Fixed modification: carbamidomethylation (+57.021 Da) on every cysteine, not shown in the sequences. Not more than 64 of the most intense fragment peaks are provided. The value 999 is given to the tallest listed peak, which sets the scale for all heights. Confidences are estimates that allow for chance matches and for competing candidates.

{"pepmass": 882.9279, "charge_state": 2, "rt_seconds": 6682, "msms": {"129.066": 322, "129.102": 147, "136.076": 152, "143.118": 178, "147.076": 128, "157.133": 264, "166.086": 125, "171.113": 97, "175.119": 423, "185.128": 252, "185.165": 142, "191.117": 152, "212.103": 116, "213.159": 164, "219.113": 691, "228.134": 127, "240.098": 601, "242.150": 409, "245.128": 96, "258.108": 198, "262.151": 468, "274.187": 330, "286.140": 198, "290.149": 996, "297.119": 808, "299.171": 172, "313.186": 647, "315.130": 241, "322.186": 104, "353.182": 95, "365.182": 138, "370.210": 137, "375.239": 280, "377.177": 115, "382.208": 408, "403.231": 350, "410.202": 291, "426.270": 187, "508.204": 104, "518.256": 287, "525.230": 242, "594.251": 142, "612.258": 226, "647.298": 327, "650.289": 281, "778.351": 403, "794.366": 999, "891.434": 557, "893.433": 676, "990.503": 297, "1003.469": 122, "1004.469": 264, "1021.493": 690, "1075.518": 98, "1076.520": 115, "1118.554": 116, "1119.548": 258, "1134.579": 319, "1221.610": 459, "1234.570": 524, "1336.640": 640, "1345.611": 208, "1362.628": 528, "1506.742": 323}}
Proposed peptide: FAAIQDEVLQCLDSR
Conf.: 90%
Mods: only the fixed ones
Calculated monoisotopic mass: 1763.8512 Da
Bonds covered: 12 of 14
Protein's organism: Nematostella vectensis
Measured neutral mass: 1763.841 Da
Residues whose order the peaks leave open: F1-A2, C11-L12
Identified fragments: 290.149 (b3), 219.113 (b2), 313.186 (int AIQ), 891.434 (y7), 1362.628 (y11), 1234.570 (y10), 262.151 (y2), 175.119 (y1), 778.351 (y6), 403.231 (b4), 990.503 (y8), 650.289 (y5), 375.239 (a4), 1119.548 (y9), 1345.611 (y11-NH3), 191.117 (a2), 377.177 (y3)
Probably mixed in: EQGLDSLQVFEDEVR, 2+, precursor 882.43. Ions: 258.108 (b2), 274.187 (y2), 315.130 (b3), 518.256 (y4), 647.298 (y5), 794.366 (y6), 893.433 (y7), 1021.493 (y8), 1134.579 (y9), 1221.610 (y10), 1336.640 (y11), 1506.742 (y13)

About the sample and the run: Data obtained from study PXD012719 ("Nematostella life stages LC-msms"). The sample under study is from Nematostella vectensis. The enzyme used for digestion was trypsin. Fragmentation was carried out by HCD, with Q Exactive as the instrument.